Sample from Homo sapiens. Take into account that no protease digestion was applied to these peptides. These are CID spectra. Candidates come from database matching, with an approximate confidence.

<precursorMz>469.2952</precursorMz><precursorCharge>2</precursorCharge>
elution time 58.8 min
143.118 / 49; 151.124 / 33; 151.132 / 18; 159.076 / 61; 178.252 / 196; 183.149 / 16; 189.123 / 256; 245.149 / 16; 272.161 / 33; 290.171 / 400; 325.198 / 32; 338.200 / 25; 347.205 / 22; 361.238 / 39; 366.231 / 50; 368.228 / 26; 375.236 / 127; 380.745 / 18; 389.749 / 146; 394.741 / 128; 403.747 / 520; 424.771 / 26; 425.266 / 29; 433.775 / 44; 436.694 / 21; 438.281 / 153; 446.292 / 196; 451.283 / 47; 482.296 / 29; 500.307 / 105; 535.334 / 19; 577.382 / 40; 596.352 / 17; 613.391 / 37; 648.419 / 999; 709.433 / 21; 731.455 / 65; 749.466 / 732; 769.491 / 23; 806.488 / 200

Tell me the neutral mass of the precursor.
By the relation M = (m/z − 1.00728) × 2, M is 936.576 Da.

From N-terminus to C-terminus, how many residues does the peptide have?
9 residues.

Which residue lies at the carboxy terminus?
Leucine or isoleucine [L/I].

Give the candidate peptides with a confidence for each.
APRLPITGL
Chance of being right: 99%

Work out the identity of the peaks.
159.076  int. TG
189.123  y2
272.161  y3-H2O
290.171  y3
325.198  b3
366.231  b7-H2O²⁺
375.236  b7²⁺
394.741  b8-H2O²⁺
403.747  b8²⁺
424.771  y8-H2O²⁺
425.266  y8-NH3²⁺
433.775  y8²⁺
438.281  b4
482.296  y5-H2O
500.307  y5
535.334  b5
577.382  int. PRLPI
613.391  y6
648.419  b6
731.455  b7-H2O
749.466  b7
769.491  y7
806.488  b8